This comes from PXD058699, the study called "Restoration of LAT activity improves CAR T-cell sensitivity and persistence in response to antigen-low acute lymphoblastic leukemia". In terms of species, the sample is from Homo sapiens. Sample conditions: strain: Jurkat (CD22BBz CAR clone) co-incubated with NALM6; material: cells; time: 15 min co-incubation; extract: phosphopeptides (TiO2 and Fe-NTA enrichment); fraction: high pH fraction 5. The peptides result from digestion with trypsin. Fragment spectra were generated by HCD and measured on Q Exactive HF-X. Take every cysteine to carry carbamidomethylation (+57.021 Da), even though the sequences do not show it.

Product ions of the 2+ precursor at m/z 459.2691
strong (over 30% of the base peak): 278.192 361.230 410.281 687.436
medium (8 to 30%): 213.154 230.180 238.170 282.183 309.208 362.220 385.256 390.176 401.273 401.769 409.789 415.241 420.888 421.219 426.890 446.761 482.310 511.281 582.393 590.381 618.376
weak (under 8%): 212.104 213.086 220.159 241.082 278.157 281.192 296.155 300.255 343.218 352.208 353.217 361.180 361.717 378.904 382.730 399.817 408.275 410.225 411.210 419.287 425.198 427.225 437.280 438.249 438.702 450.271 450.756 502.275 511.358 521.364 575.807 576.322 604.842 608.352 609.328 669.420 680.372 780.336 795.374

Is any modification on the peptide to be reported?
Yes, modified as follows: a SILAC label on K1, phosphorylation on S3 and a SILAC label on K8.

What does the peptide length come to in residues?
8 residues long.

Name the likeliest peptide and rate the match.
K[+4.0251]PS[+79.9663]LVASK[+4.0251]
Probability correct: 0.99

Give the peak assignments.
410.28 → p-H3PO4^2
687.44 → y7-H3PO4
230.18 → b2
590.38 → y6-H3PO4
238.17 → y2
309.21 → y3
213.15 → b2-NH3
582.39 → b6-H3PO4
669.42 → b7-H3PO4
609.33 → b5
450.76 → p-NH3^2
680.37 → b6
450.27 → p-H2O^2
220.16 → y2-H2O
521.36 → y5
408.28 → y4
511.36 → b5-H3PO4

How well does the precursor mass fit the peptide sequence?
The theoretical m/z is 459.2690, which gives an error of +0.2 ppm.

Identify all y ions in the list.
y2, y3, y4 and y5.

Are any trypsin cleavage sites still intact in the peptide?
No site was missed.

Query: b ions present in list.
b2, b5 and b6.